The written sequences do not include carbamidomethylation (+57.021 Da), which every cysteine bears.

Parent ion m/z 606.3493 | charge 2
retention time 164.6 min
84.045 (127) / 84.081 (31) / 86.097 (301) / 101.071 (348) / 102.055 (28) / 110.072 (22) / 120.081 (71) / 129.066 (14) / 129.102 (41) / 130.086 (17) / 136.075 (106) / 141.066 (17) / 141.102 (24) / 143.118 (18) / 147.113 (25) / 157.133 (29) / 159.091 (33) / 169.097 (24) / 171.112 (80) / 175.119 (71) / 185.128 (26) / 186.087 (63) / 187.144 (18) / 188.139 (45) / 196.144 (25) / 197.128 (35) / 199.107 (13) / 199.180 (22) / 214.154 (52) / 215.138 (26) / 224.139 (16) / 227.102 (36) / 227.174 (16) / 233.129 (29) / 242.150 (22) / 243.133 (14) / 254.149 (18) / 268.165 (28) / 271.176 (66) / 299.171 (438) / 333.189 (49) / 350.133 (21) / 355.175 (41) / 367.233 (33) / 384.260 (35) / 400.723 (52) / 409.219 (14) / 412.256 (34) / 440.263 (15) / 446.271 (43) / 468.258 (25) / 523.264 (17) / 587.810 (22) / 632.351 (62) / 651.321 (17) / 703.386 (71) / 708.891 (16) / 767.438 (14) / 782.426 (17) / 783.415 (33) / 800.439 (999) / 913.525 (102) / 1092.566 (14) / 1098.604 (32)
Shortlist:
1. LGQLPAWLGTR, probability 0.99
Elemental formula: C56H90N16O14 | Calculated monoisotopic mass: 1210.6822 Da | Mass error: +1.5 ppm | Share of listed intensity explained: 77% | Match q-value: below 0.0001 | From protein: ATP synthase membrane subunit f (atp5mf, F6P873) | Organism: Danio rerio | Precursor neutral mass: 1210.684 Da | Order not shown by the fragments: G9-T10
Interpreted peaks: imm Q-NH3 at 84.05, imm L/I at 86.10, imm Q at 101.07, int(PA-CO) at 141.10, a2 at 143.12, imm W at 159.09, int(PA) at 169.10, b2 at 171.11, y1 at 175.12, int(GQ) at 186.09, int(QL-CO) at 214.15, int(QL) at 242.15, a3 at 271.18, b3 at 299.17, y3 at 333.19, int(PAW) at 355.18, a4 at 384.26, y7²⁺ at 400.72, b4 at 412.26, y4 at 446.27, int(LPAW) at 468.26, y5 at 632.35, y6 at 703.39, y7-H2O at 782.43, y7-NH3 at 783.42, y7 at 800.44, y8 at 913.53, y10 at 1098.60
Further peaks fit a co-eluting peptide: ADYAQLLEDM(ox)QNSFR, 3+, precursor 606.28. Ions: b3 at 350.13, y3 at 409.22, y4 at 523.26, y5 at 651.32

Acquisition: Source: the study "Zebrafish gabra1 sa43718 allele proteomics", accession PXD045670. The sample analysed here came from Danio rerio. Sample conditions: material: whole brain homogenate. Enzyme used for proteolysis: trypsin. Spectrometer: Q Exactive.